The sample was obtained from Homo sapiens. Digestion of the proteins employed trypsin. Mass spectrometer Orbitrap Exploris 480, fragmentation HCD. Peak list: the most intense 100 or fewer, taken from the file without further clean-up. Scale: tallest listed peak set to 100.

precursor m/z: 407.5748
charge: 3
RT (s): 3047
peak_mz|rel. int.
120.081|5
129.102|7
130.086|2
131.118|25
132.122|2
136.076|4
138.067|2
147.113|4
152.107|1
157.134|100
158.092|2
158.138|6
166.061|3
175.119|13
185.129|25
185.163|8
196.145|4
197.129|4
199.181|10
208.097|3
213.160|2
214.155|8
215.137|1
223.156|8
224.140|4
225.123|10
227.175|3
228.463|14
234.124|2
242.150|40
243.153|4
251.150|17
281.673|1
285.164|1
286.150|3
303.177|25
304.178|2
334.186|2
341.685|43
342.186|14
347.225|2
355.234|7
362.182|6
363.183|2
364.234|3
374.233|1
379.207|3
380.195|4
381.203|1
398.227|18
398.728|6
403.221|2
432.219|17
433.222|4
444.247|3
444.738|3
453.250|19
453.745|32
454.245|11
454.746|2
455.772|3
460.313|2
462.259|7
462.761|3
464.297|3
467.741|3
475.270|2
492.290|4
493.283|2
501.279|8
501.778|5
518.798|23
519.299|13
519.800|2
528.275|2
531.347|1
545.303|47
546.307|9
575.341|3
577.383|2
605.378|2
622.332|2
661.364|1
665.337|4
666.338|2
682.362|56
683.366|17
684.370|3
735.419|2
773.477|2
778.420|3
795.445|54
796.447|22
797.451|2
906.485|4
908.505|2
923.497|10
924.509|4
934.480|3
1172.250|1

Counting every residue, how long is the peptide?
10 amino acid residues.

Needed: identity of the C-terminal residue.
The residue is arginine (R).

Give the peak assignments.
157.134 = a2 | 158.092 = y1-NH3 | 158.138 = a2 M+1 | 175.119 = y1 | 185.129 = b2 | 199.181 = int(LL-CO) | 208.097 = y3-NH3 2+ | 214.155 = int(LQ-CO) | 223.156 = int(LH-CO) | 227.175 = int(LL) | 242.150 = int(LQ) | 243.153 = int(LQ) M+1 | 251.150 = int(LH) | 286.150 = y2-NH3 | 303.177 = y2 | 304.178 = y2 M+1 | 341.685 = y5 2+ | 342.186 = y5 2+ M+1 | 355.234 = int(LLQ) | 362.182 = int(HLE-H2O) | 363.183 = int(HLE-H2O) M+1 | 364.234 = int(LHL) | 379.207 = int(QLH) | 380.195 = int(HLE) | 398.227 = y6 2+ | 398.728 = y6 2+ M+1 | 432.219 = y3 | 433.222 = y3 M+1 | 453.250 = y7-H2O 2+ | 453.745 = y7-NH3 2+ | 454.245 = y7-NH3 2+ M+1 | 454.746 = y7-NH3 2+ M+2 | 462.259 = y7 2+ | 462.761 = y7 2+ M+1 | 492.290 = int(LQLH) | 518.798 = y8 2+ | 519.299 = y8 2+ M+1 | 519.800 = y8 2+ M+2 | 528.275 = y4-NH3 | 545.303 = y4 | 546.307 = y4 M+1 | 575.341 = y9 2+ | 665.337 = y5-NH3 | 666.338 = y5-NH3 M+1 | 682.362 = y5 | 683.366 = y5 M+1 | 684.370 = y5 M+2 | 778.420 = y6-NH3 | 795.445 = y6 | 796.447 = y6 M+1 | 797.451 = y6 M+2 | 906.485 = y7-NH3 | 923.497 = y7 | 924.509 = y7 M+1

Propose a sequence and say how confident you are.
1. ALLQLHLEQR [0.99]

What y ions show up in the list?
y1, y2, y3, y4, y5, y6, y7, y8 and y9.

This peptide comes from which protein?
Tumor suppressor candidate gene 1 protein (TUSC1, Q2TAM9), residues 168 to 177.

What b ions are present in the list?
b2.

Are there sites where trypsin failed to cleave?
Missed sites: 0.